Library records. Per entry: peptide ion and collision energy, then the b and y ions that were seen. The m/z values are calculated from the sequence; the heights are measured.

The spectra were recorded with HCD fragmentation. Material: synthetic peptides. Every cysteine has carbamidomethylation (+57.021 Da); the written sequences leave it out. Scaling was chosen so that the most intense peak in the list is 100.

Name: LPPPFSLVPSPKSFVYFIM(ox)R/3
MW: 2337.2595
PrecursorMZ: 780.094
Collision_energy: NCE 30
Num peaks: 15
175.1190 11 y1+
211.1441 40 b2+
308.1969 5 b3+
639.3501 4 b6+
652.3470 7 y10++
744.3894 11 y12++
745.3702 17 y5+
793.9236 5 y13++
844.4386 8 y6+
851.5026 5 b8+
991.5070 7 y7+
1016.0422 24 y17++
1064.5686 100 y18++
1078.5391 9 y8+
1487.7715 15 y12+

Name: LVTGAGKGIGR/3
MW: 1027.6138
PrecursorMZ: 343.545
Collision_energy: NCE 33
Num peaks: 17
175.1190 12 y1+
213.1598 8 b2+
232.1404 11 y2+
265.6741 7 y5++
294.1848 20 y6++
314.2074 1 b3+
329.7034 20 y7++
345.2245 9 y3+
358.2141 36 y8++
402.2459 100 y4+
408.7379 35 y9++
458.2722 2 y10++
530.3409 17 y5+
587.3624 52 y6+
658.3995 18 y7+
715.4210 27 y8+
816.4686 6 y9+

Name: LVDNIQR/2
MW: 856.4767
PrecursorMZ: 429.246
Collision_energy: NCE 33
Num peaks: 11
175.1190 10 y1+
213.1598 10 b2+
303.1775 7 y2+
328.1867 2 b3+
372.7036 1 y6++
416.2616 4 y3+
442.2296 1 b4+
530.3045 28 y4+
555.3137 1 b5+
645.3315 100 y5+
744.3999 25 y6+

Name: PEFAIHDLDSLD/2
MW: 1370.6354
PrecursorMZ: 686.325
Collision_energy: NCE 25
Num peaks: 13
134.0448 27 y1+
227.1026 36 b2+
247.1288 35 y2+
405.6927 15 b7++
445.2082 26 b4+
519.7482 40 b9++
563.2642 100 b10++
619.8062 26 b11++
814.3577 28 y7+
923.4622 16 b8+
1038.4891 19 b9+
1125.5211 49 b10+
1145.5474 34 y10+

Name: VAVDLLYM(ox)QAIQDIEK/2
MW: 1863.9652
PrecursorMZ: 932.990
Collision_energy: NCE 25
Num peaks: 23
147.1128 8 y1+
171.1128 20 b2+
270.1812 4 b3+
276.1554 27 y2+
385.2082 21 b4+
389.2395 5 y3+
498.2922 31 b5+
504.2664 28 y4+
611.3763 37 b6+
632.3250 39 y5+
745.4091 30 y6+
774.4396 7 b7+
798.4029 28 y13++
816.4462 25 y7+
944.5048 29 y8+
1049.5336 7 b9+
1091.5402 49 y9+
1120.5707 13 b10+
1233.6548 15 b11+
1254.6035 100 y10+
1367.6875 41 y11+
1480.7716 8 y12+
1595.7986 13 y13+

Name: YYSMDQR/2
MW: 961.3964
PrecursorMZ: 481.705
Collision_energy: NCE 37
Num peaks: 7
175.1190 22 y1+
303.1775 100 y2+
327.1339 5 b2+
418.2045 6 y3+
549.2449 5 y4+
636.2770 57 y5+
799.3403 21 y6+